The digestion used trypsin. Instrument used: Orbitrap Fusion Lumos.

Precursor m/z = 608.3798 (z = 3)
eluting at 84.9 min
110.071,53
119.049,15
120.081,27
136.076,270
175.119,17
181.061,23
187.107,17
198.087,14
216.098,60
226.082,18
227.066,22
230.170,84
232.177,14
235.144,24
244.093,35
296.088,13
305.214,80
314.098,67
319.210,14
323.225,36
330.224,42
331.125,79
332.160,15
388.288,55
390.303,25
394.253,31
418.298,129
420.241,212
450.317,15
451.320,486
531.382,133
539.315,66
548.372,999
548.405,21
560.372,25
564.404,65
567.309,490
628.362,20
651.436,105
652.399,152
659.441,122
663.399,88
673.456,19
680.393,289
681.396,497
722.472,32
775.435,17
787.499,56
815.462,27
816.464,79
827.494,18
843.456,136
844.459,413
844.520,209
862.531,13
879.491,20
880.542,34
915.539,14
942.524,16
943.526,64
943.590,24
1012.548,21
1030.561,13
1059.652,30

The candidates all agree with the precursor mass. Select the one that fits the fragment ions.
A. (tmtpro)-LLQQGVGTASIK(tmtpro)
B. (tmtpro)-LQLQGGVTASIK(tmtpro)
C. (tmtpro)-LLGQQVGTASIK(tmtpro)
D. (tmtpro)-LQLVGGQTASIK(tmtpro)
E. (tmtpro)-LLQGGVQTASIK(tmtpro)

Option A, (tmtpro)-LLQQGVGTASIK(tmtpro).

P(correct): 99%
Peak assignments: 451.32 [y1], 564.40 [y2], 651.44 [y3], 722.47 [y4], 880.54 [y6], 418.30 [b1], 531.38 [b2], 659.44 [b3], 787.50 [b4], 844.52 [b5], 943.59 [b6], 862.53 [y6-H2O], 827.49 [b5-NH3], 390.30 [a1], 305.21 [cleaved tag]
Probable second peptide in the scan: (tmtpro)-DFIYVSQDPK(tmtpro), 3+, precursor 607.34. Ions: 548.37 [y2], 567.31 [b2], 663.40 [y3], 680.39 [b3], 843.46 [b4], 942.52 [b5]